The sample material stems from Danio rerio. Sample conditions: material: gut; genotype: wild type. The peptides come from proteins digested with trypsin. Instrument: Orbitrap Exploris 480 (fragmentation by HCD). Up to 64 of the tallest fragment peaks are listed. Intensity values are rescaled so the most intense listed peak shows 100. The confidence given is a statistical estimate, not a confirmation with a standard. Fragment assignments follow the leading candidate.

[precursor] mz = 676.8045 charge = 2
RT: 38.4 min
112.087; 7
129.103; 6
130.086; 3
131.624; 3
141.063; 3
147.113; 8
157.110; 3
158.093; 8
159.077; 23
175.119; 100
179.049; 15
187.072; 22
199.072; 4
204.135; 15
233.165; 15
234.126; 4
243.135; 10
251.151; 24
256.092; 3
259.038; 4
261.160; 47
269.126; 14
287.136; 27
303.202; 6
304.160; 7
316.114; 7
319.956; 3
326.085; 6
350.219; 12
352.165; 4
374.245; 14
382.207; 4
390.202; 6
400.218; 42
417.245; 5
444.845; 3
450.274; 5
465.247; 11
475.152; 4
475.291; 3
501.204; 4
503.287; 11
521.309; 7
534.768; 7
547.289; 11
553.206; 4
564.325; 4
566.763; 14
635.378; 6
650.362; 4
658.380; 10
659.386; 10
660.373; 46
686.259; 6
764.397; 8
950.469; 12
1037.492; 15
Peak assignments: 129.103 [y1-H2O], 130.086 [y1-NH3], 147.113 [y1], 159.077 [a2], 187.072 [b2], 204.135 [y2], 303.202 [y3], 316.114 [b3], 450.274 [y4], 521.309 [y5], 650.362 [y6], 764.397 [y7], 950.469 [y9], 1037.492 [y10]
Leading candidate: DAESGENEAFVGK
Match confidence: secure
Other candidates: n/a
Chemical formula: C56H85N15O24
Monoisotopic mass: 1351.5892 Da
Explained intensity: 20%
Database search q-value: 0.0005
Protein match: WD repeat domain 1 (wdr1, Q7ZVQ3)
Position in protein: 350-362
Taxon: Danio rerio
Neutral mass: 1351.594 Da
Termini: one end was not made by the enzyme
Order taken from the database: D1-A2, G5-E6